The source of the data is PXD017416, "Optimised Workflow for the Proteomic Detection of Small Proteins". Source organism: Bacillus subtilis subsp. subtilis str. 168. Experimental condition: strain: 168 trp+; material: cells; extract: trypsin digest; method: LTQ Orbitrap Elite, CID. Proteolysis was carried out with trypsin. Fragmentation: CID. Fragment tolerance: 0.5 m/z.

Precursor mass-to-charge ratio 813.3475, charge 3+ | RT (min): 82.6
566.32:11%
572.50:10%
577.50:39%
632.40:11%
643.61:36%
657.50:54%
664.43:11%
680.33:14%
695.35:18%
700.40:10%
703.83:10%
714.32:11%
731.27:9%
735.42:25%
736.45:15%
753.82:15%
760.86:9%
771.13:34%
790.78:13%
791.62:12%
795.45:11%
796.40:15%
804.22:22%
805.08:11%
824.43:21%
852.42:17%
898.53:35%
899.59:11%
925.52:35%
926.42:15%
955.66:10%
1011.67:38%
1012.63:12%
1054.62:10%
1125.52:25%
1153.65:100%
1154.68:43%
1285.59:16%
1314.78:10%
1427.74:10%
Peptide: YDKGEAAYLNC[Carbamidomethyl]PMTEEEFDR
Chance of being right: 0.99
Mass error: +0.2 ppm
Intensity explained: 76%
Source protein: Methylenetetrahydrofolate--tRNA-(uracil-5-)-methyltransferase TrmFO (trmFO, P39815)
Position in protein: 182-201
Organism: Bacillus subtilis
Order not shown by the fragments: Y1-A6, P12-M13, E17-R20
Interpreted peaks:
m/z 566.32: y4
m/z 577.50: y9 2+
m/z 643.61: b11 2+
m/z 657.50: y10 2+
m/z 664.43: b6
m/z 695.35: y5
m/z 714.32: y11 2+
m/z 735.42: b7
m/z 736.45: b7 M+1
m/z 771.13: y12 2+
m/z 824.43: y6
m/z 852.42: y13 2+
m/z 898.53: b8
m/z 899.59: b8 M+1
m/z 925.52: y7
m/z 926.42: y7 M+1
m/z 1011.67: b9
m/z 1012.63: b9 M+1
m/z 1125.52: b10
m/z 1153.65: y9
m/z 1154.68: y9 M+1
m/z 1285.59: b11
m/z 1427.74: y11